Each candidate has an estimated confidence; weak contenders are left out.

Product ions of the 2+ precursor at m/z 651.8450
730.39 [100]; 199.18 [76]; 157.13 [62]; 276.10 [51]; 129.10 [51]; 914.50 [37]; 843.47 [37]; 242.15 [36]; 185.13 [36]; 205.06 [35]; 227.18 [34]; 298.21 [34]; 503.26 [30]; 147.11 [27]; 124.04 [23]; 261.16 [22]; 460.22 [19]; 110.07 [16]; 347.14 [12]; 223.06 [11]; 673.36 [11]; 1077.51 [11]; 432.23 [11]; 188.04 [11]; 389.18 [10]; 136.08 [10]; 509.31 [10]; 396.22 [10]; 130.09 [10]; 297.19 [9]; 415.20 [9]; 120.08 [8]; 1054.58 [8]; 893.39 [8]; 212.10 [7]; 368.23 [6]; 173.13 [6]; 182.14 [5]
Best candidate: LAGM[Oxidation]ALGGLGGQNK (prob. 99%)
Modified residues: oxidation on M4 | Bond coverage: 9 of 13 | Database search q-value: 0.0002 | Taxon: Sordaria macrospora | Order not shown by the fragments: L1-A2, G8-L9, G10-Q12
Matched peaks:
129.10 → y1-18
130.09 → y1-17
147.11 → y1
157.13 → a2
185.13 → b2
205.06 → GM[Oxidation] internal
242.15 → b3
261.16 → y2
276.10 → AGM[Oxidation] internal
347.14 → AGM[Oxidation]A internal
389.18 → b4
396.22 → b5-64
432.23 → a5
460.22 → b5
503.26 → y5
509.31 → b6-64
673.36 → y7
730.39 → y8
843.47 → y9
914.50 → y10

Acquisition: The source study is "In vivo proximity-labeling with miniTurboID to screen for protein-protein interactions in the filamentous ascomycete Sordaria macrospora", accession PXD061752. The sample was prepared from Sordaria macrospora. Mycelium grown 3 days in BMM, biotin pulse; lysis, Strep-Tactin affinity capture of biotinylated proteins, SDS-PAGE, in-gel trypsin digestion, C18 StageTips; nanoLC C18 on Q Exactive HF, data-dependent top10 HCD; MaxQuant LFQ. Experimental condition: material: mycelium, biotin affinity-enriched proteins; medium: Biomalt maize medium. Peptides were generated by digestion with trypsin. The instrument in this experiment was Q Exactive HF. Fragment peaks have been charge-reduced to 1+ wherever their charge could be determined.